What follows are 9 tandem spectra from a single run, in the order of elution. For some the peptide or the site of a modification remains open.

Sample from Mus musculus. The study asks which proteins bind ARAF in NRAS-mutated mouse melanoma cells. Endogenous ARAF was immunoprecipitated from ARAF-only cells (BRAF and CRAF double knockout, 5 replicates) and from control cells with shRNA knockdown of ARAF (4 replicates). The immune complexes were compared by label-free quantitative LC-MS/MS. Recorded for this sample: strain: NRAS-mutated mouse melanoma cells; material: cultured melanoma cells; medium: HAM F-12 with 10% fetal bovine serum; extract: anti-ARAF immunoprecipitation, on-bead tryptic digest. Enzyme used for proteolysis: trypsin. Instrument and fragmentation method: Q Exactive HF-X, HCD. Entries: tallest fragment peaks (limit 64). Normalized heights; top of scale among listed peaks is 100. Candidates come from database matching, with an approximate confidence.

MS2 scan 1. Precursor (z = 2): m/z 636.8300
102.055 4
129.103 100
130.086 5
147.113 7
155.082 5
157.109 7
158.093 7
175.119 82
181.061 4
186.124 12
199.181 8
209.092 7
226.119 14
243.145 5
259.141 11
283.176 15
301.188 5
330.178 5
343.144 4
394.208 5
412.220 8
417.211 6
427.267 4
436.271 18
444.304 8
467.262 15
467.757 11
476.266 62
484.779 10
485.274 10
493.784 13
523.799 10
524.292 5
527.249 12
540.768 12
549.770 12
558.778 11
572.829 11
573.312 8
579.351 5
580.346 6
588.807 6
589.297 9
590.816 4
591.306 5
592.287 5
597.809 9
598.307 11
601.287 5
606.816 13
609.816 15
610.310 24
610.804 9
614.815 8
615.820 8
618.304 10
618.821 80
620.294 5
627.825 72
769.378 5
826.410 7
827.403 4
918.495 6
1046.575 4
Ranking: no confident match
Measured neutral mass: 1271.645 Da

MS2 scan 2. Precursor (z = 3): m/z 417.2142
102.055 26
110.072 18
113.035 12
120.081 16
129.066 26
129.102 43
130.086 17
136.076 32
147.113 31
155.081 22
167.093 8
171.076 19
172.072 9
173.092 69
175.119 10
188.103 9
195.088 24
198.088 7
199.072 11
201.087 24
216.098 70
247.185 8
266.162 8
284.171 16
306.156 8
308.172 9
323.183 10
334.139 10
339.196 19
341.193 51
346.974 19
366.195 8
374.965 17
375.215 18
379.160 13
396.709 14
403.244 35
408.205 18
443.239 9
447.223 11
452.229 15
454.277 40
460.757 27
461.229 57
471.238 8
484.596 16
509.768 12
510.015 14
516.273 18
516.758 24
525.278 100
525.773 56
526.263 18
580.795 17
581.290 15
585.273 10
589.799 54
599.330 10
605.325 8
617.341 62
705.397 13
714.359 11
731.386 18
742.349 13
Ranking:
- AEEDAQRFRK (prob. 95%)
Measured neutral mass: 1248.621 Da
Annotation: 102.055 imm(E), 120.081 imm(F), 129.102 y1-H2O, 130.086 y1-NH3, 147.113 y1, 173.092 a2, 201.087 b2, 403.244 y6++, 460.757 y7++, 516.273 y8-H2O++, 525.278 y8++, 580.795 y9-H2O++, 581.290 y9-NH3++, 589.799 y9++
Probably mixed in: TNYIGHK, 2+, precursor 416.72. Ions: 216.098 b2, 284.171 y2, 341.193 y3, 379.160 b3, 454.277 y4, 617.341 y5, 731.386 y6

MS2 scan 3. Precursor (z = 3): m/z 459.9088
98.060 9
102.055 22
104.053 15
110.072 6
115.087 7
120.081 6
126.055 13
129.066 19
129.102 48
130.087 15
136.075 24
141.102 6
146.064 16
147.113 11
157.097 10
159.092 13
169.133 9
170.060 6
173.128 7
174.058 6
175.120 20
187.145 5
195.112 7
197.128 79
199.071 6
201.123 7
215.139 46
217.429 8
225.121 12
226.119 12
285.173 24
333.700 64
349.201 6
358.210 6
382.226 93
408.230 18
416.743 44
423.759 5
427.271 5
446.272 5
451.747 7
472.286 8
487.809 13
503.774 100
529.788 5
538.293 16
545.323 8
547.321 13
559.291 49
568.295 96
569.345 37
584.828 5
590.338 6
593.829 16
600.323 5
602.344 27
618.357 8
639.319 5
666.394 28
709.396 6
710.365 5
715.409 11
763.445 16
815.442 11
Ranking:
- EIESSPQYRLR (prob. 85%)
- none of these (prob. 15%)
Measured neutral mass: 1376.705 Da
Annotation: 102.055 a1, 136.075 imm(Y), 175.120 y1, 215.139 a2, 225.121 b2-H2O, 408.230 y6-NH3++, 416.743 y6++, 427.271 y3-NH3, 451.747 y7-NH3++, 503.774 y8++, 559.291 y9-H2O++, 568.295 y9++, 590.338 y4-NH3, 815.442 y6-NH3

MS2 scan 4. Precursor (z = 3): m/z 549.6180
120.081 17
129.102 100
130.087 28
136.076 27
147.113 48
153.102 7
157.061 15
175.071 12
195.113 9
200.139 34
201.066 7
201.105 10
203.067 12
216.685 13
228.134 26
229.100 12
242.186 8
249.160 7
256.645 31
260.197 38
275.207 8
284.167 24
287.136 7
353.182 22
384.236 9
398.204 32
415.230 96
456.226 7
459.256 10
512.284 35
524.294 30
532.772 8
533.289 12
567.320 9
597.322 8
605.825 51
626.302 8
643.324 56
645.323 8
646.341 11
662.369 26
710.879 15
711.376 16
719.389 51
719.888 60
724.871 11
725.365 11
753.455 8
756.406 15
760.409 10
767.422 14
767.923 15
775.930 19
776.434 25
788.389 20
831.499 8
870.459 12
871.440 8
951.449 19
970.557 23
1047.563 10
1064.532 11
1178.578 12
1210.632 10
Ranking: none found
Measured neutral mass: 1645.832 Da

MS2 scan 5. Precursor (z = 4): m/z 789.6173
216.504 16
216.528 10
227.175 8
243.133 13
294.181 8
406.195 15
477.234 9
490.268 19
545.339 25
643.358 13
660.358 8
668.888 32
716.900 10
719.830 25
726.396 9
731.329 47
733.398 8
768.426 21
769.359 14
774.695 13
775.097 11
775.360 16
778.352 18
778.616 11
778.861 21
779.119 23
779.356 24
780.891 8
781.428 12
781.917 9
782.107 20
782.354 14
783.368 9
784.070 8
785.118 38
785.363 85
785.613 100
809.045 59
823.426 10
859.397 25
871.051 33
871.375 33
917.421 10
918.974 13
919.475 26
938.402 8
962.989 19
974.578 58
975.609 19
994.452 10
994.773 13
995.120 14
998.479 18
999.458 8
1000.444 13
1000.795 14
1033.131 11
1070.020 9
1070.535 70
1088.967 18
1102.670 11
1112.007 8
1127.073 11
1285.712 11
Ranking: no reliable match
Measured neutral mass: 3154.440 Da

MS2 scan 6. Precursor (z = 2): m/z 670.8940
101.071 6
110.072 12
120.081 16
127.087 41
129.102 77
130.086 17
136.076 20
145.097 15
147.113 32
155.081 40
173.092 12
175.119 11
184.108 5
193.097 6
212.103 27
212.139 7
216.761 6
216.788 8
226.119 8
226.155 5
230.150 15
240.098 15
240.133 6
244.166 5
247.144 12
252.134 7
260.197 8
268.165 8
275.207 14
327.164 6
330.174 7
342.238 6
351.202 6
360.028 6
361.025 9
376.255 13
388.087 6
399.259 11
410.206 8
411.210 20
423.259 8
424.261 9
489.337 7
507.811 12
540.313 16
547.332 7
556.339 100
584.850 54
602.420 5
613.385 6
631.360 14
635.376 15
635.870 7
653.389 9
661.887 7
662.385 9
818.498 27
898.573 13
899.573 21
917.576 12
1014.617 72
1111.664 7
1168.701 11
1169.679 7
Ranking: no reliable match
Measured neutral mass: 1339.773 Da

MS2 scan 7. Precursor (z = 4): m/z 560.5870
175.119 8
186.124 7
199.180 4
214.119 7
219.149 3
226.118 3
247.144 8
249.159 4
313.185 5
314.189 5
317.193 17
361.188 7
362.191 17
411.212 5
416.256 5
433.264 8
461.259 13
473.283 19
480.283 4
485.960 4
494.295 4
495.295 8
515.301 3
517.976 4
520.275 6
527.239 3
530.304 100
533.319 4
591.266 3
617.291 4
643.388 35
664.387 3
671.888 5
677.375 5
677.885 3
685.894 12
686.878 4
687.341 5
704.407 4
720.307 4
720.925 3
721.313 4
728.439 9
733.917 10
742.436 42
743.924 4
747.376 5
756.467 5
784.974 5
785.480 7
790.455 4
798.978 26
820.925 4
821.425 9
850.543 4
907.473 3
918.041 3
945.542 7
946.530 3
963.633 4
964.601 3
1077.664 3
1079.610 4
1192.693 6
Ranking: none found
Measured neutral mass: 2238.319 Da

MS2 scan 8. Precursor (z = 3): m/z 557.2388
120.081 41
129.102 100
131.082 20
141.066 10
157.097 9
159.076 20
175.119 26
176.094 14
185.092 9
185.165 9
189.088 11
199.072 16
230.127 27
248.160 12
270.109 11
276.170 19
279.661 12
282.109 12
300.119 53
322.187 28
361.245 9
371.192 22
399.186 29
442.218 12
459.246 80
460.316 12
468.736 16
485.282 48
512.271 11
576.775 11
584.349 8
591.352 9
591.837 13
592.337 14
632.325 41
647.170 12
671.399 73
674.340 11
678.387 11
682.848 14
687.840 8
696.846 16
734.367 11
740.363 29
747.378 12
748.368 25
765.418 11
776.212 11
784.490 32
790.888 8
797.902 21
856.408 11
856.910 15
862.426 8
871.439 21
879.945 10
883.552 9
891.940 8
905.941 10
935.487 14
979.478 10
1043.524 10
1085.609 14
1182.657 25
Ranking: unknown
Measured neutral mass: 1668.695 Da
Several fragments fit a peptide of similar m/z: ASEPAGGPRREDIVDTMVFKPSDVLLVHFR, 6+, precursor 557.29. Ions: 159.076 b2, 175.119 y1, 322.187 y2, 459.246 y3, 671.399 y5, 883.552 y7, 1085.609 y9, 1182.657 y10

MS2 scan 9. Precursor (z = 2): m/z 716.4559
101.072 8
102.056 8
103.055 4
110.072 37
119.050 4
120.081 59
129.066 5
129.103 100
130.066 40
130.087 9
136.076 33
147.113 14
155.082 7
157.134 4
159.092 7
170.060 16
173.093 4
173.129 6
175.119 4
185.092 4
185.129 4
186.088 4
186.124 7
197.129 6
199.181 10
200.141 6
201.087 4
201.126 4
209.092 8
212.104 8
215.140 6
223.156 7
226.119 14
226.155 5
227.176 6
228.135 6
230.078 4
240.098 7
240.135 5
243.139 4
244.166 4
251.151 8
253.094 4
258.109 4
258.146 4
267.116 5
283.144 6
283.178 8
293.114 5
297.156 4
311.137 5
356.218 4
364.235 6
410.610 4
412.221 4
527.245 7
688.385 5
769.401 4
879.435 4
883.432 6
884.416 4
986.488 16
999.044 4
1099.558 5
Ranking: not identified
Measured neutral mass: 1430.897 Da